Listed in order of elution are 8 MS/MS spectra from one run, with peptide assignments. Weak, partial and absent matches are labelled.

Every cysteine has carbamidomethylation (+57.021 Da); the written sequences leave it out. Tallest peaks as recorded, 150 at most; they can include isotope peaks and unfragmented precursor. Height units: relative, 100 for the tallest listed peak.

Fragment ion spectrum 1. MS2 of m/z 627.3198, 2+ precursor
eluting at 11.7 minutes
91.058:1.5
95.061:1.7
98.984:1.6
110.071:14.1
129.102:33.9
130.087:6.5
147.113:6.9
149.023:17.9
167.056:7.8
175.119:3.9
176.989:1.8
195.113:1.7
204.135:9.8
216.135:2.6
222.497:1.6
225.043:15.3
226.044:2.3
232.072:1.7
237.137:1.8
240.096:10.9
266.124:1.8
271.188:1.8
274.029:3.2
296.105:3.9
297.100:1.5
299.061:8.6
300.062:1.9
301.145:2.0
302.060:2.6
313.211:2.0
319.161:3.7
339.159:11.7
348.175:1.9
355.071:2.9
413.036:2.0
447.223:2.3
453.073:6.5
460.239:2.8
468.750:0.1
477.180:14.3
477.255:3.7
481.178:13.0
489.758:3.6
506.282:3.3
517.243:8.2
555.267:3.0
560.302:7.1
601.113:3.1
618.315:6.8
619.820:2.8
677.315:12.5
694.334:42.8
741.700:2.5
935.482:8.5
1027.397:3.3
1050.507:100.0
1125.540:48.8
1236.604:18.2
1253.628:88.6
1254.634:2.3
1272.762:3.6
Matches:
#1 RRHEDIQDGK (prob. 99%)
Bonds covered: 6 of 9
Fragment matches: 147.113 y(1) | 204.135 y(2) | 319.161 y(3) | 447.223 y(4) | 560.302 y(5) | 313.211 b(2) | 694.334 b(5) | 935.482 b(7) | 1050.507 b(8) | 129.102 y(1)-H2O | 130.087 y(1)-NH3 | 301.145 y(3)-H2O | 677.315 b(5)-NH3 | 339.159 b(5)-NH3++ | 517.243 b(8)-NH3++ | 618.315 parent-H2O++ | 1253.628 parent | 110.071 imm. H | 1254.634 parent M+1

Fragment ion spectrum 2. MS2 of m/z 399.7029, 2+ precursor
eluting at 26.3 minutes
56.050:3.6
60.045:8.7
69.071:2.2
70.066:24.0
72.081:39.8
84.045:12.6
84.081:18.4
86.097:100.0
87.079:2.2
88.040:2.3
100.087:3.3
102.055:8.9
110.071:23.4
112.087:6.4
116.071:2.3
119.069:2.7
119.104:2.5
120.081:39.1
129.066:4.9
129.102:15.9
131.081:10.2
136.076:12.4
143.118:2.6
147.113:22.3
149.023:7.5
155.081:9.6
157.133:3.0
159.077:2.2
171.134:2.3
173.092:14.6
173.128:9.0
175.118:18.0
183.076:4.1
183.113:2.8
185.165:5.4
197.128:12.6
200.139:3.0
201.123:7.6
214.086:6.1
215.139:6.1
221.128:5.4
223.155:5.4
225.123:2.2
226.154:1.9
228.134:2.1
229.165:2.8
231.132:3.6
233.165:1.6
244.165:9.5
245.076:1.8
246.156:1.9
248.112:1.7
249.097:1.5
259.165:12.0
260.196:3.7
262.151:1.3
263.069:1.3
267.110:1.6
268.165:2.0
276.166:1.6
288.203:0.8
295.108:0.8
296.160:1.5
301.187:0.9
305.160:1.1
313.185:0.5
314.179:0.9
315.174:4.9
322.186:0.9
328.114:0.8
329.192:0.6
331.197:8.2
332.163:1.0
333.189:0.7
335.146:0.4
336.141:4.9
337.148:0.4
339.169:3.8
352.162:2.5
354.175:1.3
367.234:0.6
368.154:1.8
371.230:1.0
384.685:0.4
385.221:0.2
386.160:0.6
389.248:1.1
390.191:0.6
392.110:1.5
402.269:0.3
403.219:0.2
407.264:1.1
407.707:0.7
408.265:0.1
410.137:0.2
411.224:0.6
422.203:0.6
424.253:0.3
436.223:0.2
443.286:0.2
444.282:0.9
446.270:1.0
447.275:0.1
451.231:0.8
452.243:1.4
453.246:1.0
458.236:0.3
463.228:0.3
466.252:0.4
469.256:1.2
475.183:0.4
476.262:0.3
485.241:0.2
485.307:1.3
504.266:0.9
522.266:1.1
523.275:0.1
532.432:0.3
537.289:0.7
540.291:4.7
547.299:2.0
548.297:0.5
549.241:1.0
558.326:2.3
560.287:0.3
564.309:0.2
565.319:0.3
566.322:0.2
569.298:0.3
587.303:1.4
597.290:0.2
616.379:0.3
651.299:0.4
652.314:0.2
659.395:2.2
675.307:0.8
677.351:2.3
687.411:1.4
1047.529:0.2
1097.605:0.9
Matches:
#1 [Gln->pyro-Glu]-QINESPK (prob. 35%)
Fragment matches: 147.113 y(1) | 244.165 y(2) | 331.197 y(3) | 225.123 b(2) | 339.169 b(3) | 129.102 y(1)-H2O | 226.154 y(2)-H2O | 313.185 y(3)-H2O | 84.045 a(1) | 197.128 a(2) | 60.045 imm. S | 70.066 imm. P | 84.081 imm. K-NH3 | 86.097 imm. L/I | 102.055 imm. E

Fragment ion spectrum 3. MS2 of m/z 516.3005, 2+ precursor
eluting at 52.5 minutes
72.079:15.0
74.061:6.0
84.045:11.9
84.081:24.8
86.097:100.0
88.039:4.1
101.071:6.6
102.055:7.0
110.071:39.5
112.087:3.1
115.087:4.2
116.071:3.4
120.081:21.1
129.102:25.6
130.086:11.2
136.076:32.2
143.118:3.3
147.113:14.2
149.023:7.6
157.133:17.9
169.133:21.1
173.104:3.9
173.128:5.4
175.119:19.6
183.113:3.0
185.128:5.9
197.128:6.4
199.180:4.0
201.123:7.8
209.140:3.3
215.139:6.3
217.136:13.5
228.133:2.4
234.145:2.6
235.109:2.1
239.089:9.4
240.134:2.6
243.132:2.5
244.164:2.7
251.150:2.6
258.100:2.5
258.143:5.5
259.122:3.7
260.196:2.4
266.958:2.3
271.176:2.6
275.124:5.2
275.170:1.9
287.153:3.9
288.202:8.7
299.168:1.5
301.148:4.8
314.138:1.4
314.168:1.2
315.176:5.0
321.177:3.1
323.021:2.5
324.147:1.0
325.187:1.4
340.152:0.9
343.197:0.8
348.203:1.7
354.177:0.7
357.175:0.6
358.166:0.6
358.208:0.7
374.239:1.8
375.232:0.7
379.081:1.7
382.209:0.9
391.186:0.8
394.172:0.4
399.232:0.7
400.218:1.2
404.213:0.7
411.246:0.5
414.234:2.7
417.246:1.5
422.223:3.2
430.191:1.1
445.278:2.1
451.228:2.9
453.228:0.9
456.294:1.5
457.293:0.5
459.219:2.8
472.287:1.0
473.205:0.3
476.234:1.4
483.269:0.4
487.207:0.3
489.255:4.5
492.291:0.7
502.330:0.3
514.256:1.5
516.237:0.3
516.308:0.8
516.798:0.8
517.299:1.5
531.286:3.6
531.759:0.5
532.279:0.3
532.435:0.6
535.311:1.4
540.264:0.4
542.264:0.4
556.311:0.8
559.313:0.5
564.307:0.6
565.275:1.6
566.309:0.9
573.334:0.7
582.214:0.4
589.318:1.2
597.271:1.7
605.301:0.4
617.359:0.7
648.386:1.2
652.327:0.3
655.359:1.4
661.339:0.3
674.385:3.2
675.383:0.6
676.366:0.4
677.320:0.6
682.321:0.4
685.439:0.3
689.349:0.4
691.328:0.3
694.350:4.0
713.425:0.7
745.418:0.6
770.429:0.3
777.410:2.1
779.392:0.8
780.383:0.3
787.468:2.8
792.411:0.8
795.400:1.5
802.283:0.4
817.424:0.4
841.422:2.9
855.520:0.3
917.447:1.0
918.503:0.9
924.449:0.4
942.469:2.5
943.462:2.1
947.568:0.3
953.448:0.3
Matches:
#1 LMLTQAVQK (prob. 99%)
Bonds covered: 8 of 8
Species: Schistosoma mansoni
Fragment matches: 147.113 y(1) | 275.170 y(2) | 374.239 y(3) | 445.278 y(4) | 573.334 y(5) | 674.385 y(6) | 787.468 y(7) | 918.503 y(8) | 129.102 y(1)-H2O | 130.086 y(1)-NH3 | 258.143 y(2)-NH3 | 556.311 y(5)-NH3 | 217.136 a(2) | 301.148 internal-TQA | 325.187 internal-LTQ-H2O | 343.197 internal-LTQ | 400.218 internal-TQAV | 414.234 internal-LTQA | 72.079 imm. V | 74.061 imm. T | 84.045 imm. Q-NH3 | 84.081 imm. K-NH3 | 86.097 imm. L/I | 101.071 imm. Q | 675.383 y(6) M+1

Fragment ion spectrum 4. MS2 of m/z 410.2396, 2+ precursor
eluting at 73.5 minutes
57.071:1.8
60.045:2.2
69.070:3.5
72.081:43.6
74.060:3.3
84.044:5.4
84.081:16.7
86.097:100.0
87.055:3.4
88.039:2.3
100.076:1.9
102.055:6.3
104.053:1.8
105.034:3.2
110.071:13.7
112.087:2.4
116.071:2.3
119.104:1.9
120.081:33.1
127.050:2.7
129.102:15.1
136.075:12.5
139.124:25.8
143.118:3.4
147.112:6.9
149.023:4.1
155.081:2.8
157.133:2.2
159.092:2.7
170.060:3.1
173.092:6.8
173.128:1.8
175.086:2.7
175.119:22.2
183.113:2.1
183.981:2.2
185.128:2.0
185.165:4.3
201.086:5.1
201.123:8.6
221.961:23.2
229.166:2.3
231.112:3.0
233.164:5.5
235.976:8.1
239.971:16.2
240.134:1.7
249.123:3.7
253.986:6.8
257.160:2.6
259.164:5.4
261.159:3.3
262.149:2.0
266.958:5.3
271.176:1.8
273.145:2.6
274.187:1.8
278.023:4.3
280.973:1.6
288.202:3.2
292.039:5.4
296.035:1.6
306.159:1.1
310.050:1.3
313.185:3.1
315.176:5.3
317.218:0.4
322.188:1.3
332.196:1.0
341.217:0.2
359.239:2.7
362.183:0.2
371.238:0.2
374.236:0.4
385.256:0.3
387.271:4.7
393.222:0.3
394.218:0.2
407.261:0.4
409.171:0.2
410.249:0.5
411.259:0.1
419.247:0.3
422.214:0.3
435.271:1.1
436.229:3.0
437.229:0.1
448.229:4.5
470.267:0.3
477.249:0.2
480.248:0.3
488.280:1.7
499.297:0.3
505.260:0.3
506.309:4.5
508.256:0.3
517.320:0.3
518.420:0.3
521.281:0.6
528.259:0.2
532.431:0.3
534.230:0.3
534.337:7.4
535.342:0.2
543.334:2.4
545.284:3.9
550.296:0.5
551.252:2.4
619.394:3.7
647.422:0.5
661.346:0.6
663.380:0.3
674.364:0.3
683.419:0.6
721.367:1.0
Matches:
#1 AELFAIR (prob. 65%)
Fragment matches: 175.119 y(1) | 288.202 y(2) | 359.239 y(3) | 506.309 y(4) | 619.394 y(5) | 201.086 b(2) | 271.176 y(2)-NH3 | 173.092 a(2) | 332.196 internal-LFA | 84.044 imm. E-H2O | 86.097 imm. L/I | 102.055 imm. E | 112.087 imm. R-NH3 | 120.081 imm. F

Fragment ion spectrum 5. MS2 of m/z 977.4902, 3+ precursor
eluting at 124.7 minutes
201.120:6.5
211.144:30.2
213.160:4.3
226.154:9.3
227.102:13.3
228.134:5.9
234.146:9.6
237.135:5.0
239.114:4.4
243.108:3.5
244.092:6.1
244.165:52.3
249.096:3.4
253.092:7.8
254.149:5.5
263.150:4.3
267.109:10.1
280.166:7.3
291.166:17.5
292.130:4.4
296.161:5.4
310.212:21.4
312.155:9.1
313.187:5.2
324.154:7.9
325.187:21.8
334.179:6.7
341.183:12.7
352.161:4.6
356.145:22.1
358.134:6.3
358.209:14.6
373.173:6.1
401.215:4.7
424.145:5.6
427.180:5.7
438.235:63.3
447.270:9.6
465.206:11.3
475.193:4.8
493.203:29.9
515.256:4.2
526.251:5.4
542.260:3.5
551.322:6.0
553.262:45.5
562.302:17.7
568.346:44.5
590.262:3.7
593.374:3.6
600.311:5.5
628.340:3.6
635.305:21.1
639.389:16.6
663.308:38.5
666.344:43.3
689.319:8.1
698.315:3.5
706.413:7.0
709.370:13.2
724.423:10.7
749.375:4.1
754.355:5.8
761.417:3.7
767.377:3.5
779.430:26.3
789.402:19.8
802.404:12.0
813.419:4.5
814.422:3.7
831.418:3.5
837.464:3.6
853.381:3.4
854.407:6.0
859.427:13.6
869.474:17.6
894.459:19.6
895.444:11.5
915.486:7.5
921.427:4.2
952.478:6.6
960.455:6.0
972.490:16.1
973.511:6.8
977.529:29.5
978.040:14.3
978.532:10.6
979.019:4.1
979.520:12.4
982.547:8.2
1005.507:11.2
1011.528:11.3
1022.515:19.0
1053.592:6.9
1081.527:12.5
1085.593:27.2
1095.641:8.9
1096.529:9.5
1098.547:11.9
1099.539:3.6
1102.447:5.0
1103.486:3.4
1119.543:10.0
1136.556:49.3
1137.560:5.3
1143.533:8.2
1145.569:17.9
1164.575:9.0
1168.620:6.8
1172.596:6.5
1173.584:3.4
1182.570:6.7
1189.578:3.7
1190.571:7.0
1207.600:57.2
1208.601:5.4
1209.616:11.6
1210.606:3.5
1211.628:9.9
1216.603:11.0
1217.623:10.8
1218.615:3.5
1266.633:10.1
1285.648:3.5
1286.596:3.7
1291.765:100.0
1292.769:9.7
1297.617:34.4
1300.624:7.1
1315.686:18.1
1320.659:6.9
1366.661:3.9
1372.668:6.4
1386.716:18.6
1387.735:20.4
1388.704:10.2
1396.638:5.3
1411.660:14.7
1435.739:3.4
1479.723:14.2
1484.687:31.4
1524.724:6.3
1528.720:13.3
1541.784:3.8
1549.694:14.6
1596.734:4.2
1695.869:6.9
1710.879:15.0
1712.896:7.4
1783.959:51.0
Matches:
#1 AKPLVHDFKDETDNLANQDILDFGSK (prob. 90%)
Bonds covered: 10 of 25
Species: Schistosoma mansoni
Fragment matches: 234.146 y(2) | 291.166 y(3) | 438.235 y(4) | 553.262 y(5) | 666.344 y(6) | 779.430 y(7) | 894.459 y(8) | 1022.515 y(9) | 1136.556 y(10) | 1207.600 y(11) | 1119.543 y(10)-NH3 | 1189.578 y(11)-H2O | 1190.571 y(11)-NH3 | 280.166 b(3)-NH3 | 1479.723 b(13)-NH3 | 292.130 internal-FGS | 310.212 internal-PLV | 352.161 internal-VHD | 358.134 internal-NQD | 373.173 internal-KDE | 447.270 internal-PLVH | 562.302 internal-PLVHD | 709.370 internal-PLVHDF | 1137.560 y(10) M+1 | 1208.601 y(11) M+1
Likely also present: VAPEEHPVLLTEAPLNPK (2+, m/z 977.54): 244.165 y(2) | 358.209 y(3) | 526.251 b(5) | 568.346 y(5) | 663.308 b(6) | 859.427 b(8) | 869.474 y(8) | 1085.593 b(10) | 1095.641 y(10) | 1291.765 y(12) | 1315.686 b(12) | 1783.959 y(16)

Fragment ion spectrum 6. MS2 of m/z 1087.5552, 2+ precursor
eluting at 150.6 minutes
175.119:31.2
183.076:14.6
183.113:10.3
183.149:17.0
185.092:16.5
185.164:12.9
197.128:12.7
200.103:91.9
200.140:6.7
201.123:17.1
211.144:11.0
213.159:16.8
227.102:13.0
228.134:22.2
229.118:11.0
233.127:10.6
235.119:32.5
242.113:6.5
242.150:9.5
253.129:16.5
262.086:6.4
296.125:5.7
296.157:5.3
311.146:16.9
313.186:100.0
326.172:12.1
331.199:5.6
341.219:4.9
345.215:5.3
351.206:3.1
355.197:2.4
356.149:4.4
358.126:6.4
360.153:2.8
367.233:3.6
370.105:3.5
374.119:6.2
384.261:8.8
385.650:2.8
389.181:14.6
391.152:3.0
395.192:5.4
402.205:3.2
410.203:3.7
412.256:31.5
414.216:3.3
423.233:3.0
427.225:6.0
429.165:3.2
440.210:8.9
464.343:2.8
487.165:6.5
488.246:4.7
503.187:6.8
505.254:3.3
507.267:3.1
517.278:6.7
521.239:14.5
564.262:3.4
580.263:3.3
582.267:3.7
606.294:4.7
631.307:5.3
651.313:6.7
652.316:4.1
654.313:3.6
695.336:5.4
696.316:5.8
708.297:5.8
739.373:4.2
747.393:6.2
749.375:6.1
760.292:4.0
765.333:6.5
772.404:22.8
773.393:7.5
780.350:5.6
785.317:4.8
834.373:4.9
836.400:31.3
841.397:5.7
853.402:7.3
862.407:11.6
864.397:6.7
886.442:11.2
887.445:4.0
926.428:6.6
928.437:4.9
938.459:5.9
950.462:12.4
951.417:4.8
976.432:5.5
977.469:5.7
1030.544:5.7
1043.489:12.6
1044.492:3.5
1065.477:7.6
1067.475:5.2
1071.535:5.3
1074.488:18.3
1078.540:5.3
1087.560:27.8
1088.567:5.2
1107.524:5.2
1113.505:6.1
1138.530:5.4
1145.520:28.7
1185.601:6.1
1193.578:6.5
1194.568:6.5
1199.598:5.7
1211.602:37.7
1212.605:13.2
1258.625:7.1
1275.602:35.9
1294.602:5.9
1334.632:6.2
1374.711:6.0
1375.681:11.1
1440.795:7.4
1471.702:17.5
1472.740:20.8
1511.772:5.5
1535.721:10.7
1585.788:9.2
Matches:
#1 AQIVINPYPLDNPSAWTM[Oxidation]K (prob. 90%)
Bonds covered: 8 of 18
Species: Schistosoma mansoni
Fragment matches: 395.192 y(3) | 836.400 y(7) | 1065.477 y(9) | 1275.602 y(11) | 1535.721 y(13) | 200.103 b(2) | 313.186 b(3) | 412.256 b(4) | 331.199 y(3)-CH4SO | 517.278 y(4)-CH4SO | 772.404 y(7)-CH4SO | 886.442 y(8)-CH4SO | 1211.602 y(11)-CH4SO | 183.076 b(2)-NH3 | 296.157 b(3)-NH3 | 384.261 a(4) | 1078.540 parent-H2O++ | 326.172 internal-PLD | 341.219 internal-QIV | 440.210 internal-PLDN | 887.445 y(8)-CH4SO M+1 | 1212.605 y(11)-CH4SO M+1

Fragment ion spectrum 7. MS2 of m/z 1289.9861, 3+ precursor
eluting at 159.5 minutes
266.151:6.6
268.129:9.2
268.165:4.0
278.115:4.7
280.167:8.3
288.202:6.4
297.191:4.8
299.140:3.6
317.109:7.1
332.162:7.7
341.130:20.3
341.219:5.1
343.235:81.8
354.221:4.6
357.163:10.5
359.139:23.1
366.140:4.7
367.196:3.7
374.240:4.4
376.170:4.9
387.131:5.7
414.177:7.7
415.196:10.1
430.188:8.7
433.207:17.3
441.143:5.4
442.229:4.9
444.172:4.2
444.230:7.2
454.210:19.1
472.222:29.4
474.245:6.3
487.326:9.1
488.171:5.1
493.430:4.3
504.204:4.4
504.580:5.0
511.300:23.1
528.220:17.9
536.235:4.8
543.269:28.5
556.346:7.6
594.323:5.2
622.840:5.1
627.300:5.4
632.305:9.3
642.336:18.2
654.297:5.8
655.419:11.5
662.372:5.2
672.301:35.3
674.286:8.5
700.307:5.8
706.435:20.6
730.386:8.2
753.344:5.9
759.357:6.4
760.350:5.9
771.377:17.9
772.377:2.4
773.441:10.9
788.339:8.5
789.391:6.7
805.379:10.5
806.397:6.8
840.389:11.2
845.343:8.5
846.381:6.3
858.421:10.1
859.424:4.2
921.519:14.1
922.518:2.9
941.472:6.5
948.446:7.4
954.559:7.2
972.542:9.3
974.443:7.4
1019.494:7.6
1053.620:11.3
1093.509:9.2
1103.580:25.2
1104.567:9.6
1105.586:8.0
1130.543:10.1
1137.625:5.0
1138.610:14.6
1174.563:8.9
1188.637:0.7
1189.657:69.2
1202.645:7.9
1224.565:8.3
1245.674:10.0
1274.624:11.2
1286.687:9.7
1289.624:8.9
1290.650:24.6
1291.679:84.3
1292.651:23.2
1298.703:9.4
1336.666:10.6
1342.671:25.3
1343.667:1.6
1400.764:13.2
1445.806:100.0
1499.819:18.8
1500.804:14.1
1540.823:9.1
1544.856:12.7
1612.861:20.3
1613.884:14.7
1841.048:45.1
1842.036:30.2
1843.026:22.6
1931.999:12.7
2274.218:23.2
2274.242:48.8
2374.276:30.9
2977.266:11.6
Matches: unassigned

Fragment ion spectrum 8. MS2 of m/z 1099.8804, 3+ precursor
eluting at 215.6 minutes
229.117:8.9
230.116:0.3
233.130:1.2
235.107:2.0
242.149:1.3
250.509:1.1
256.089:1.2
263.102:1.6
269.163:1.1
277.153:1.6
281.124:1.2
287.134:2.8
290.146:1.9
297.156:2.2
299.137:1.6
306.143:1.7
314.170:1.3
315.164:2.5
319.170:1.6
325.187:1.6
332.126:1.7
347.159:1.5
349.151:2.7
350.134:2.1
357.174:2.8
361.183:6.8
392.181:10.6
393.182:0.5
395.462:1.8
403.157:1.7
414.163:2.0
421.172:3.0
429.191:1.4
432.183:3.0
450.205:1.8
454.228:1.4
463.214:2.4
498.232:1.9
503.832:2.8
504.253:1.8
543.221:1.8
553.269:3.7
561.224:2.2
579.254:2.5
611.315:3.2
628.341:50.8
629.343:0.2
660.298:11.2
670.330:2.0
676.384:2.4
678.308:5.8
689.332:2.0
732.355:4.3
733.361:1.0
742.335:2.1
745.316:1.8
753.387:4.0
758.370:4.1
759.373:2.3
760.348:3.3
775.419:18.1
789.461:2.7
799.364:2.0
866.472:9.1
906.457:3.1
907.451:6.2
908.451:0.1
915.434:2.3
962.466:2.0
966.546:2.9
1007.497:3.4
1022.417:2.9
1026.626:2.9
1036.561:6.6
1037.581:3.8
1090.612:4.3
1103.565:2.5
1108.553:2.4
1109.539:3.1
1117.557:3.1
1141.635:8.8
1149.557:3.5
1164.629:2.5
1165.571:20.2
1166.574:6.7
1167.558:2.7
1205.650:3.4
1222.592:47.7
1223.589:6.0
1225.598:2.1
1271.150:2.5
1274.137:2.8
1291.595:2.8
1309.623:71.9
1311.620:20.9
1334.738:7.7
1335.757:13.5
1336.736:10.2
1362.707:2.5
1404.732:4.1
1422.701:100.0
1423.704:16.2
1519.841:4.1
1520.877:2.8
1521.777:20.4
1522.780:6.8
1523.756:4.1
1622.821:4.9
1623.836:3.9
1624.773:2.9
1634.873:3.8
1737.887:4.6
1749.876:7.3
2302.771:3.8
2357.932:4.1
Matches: unidentified

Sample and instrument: Species: Schistosoma mansoni. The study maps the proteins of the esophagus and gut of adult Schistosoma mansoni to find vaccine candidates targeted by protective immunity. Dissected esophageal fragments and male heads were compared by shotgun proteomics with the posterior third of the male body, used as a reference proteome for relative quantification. Enzyme used for proteolysis: trypsin.